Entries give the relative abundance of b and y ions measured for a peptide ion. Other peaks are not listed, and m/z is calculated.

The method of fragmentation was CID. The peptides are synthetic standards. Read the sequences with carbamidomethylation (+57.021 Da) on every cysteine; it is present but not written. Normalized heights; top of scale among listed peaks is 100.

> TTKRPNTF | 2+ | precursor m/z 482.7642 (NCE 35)
166.086 9 y1
203.103 27 b2
267.134 17 y2
331.198 3 b3
349.701 12 b6^2+
381.177 3 y3
381.716 94 y6^2+
400.225 48 b7^2+
432.240 71 y7^2+
487.299 14 b4
584.352 3 b5
634.331 62 y5
698.394 27 b6
762.426 100 y6
799.442 5 b7
863.473 5 y7

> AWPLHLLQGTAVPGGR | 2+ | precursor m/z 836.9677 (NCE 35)
258.124 2 b2
355.176 2 b3
386.215 58 y4
468.261 1 b4
485.283 12 y5
556.320 7 y6
594.830 2 b11^2+
603.341 17 y12^2+
605.319 7 b5
657.368 7 y7
692.890 8 b13^2+
708.410 100 y14^2+
714.389 29 y8
718.404 18 b6
721.401 1 b14^2+
801.449 7 y15^2+
831.488 1 b7
842.448 14 y9
955.532 37 y10
959.546 15 b8
1016.568 4 b9
1068.616 25 y11
1117.615 4 b10
1188.652 9 b11
1205.675 19 y12
1287.721 71 b12
1318.759 4 y13
1384.774 1 b13
1415.812 8 y14
1498.817 3 b15

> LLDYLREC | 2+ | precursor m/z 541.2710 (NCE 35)
179.048 4 y1
227.175 19 b2
308.091 3 y2
342.202 14 b3
370.673 2 y5^2+
428.187 4 y6^2+
452.250 2 b7^2+
464.192 50 y3
484.729 4 y7^2+
505.266 21 b4
577.276 19 y4
618.350 7 b5
740.340 18 y5
774.451 8 b6
855.367 100 y6
903.493 11 b7
968.451 3 y7

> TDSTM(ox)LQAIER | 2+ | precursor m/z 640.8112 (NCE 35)
217.082 11 b2
304.162 63 y2
417.246 47 y3
438.734 37 y7^2+
488.283 95 y4
532.774 95 y9^2+
552.197 42 b5
590.287 37 y10^2+
616.341 100 y5
665.281 16 b6
729.425 74 y6
793.340 26 b7
864.377 16 b8
876.461 58 y7
977.461 42 b9
1064.541 26 y9
1106.503 32 b10